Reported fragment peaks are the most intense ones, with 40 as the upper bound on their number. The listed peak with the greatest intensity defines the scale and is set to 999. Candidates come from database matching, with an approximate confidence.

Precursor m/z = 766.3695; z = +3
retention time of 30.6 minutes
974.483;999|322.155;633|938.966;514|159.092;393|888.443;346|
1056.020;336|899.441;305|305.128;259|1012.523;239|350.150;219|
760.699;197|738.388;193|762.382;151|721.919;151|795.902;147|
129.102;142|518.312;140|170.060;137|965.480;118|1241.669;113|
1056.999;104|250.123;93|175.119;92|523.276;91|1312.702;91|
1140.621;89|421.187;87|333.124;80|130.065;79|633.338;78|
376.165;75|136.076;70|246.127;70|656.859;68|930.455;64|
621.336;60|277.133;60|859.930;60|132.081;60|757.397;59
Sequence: WYATGQDYATKLHEDLVMR
Posterior probability: 0.99
Calculated monoisotopic mass: 2296.0947 Da; Matched intensity: 80%; Backbone bonds with an ion: 16 of 18; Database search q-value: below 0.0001; Source protein: Small ribosomal subunit protein uS3 (rpsC, B2UMT3); Residues: 22-40; Measured neutral mass: 2296.087 Da
Labelled peaks: 136.076 = immonium Y, 159.092 = immonium W, 175.119 = y1, 322.155 = a2, 350.150 = b2, 421.187 = b3, 518.312 = y4, 621.336 = y10++, 633.338 = y5, 656.859 = y11++, 738.388 = y12++, 760.699 = precursor-NH3+++, 762.382 = y6, 795.902 = y13++, 859.930 = y14++, 888.443 = y15++, 899.441 = y7, 930.455 = y16-NH3++, 938.966 = y16++, 965.480 = y17-H2O++, 974.483 = y17++, 1012.523 = y8, 1056.020 = y18++, 1140.621 = y9, 1241.669 = y10, 1312.702 = y11

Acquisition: The sample originates from Akkermansia muciniphila ATCC BAA-835. Sample details: strain: MucT (ATCC BAA-835); material: cells; medium: basal medium; treatment: vehicle control; time: 21 h. Digestion protease: trypsin. Spectra were acquired by HCD fragmentation; the instrument was Orbitrap Exploris 480.